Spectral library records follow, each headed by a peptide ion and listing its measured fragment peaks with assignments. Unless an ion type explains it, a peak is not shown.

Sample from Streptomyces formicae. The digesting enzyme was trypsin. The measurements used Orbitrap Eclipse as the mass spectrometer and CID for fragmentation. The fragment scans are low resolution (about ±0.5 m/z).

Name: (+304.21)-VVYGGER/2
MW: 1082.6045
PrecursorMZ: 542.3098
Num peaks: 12
175.13 22 y1
376.24 8 a1
404.38 41 b1
503.33 38 b2
533.31 100 parent-H2O++
564.29 11 y5-NH3
581.32 10 y5
666.40 34 b3
680.39 50 y6
723.47 25 b4
881.52 11 a6
909.54 73 b6
Assignment confidence: highly likely

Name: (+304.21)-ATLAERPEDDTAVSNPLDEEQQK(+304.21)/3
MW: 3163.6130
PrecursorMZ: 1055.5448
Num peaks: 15
644.34 42 b9++
787.84 22 b12++
836.53 24 y4
837.36 94 b13++
930.44 21 y14-H2O++ or y22+++
938.08 52 b15++
965.58 60 y5
966.46 37 y5 isotope
1080.51 47 y6
1081.58 24 y6 isotope
1290.85 47 y8
1291.67 44 y8 isotope
1294.01 40 b21++
1491.57 21 y10
1503.67 100 b11
Assignment confidence: almost certain

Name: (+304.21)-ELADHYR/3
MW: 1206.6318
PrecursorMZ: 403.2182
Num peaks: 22
175.04 5 y1
238.04 44 y3++
295.58 24 y4++
331.21 22 y5++
338.16 29 y2
387.67 48 y6++
397.29 100 parent-H2O+++
434.24 63 b1
435.73 16 b5++
475.25 32 y3
476.22 4 y3 isotope
517.27 4 b6++
547.34 50 b2
548.30 7 b2 isotope
590.28 46 y4
618.32 15 b3
619.45 2 b3 isotope
661.32 15 y5
662.32 3 y5 isotope
733.43 21 b4
734.32 3 b4 isotope
774.37 4 y6
Assignment confidence: almost certain

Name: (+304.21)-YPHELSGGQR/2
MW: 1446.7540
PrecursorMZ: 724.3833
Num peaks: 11
440.33 21 a1
468.26 55 b1
504.34 6 y5
617.41 17 y6
674.52 16 a3
715.37 41 parent-H2O++
831.49 14 b4
944.49 5 b5
980.53 100 y9
981.45 10 y9 isotope
1273.65 10 b9
Assignment confidence: almost certain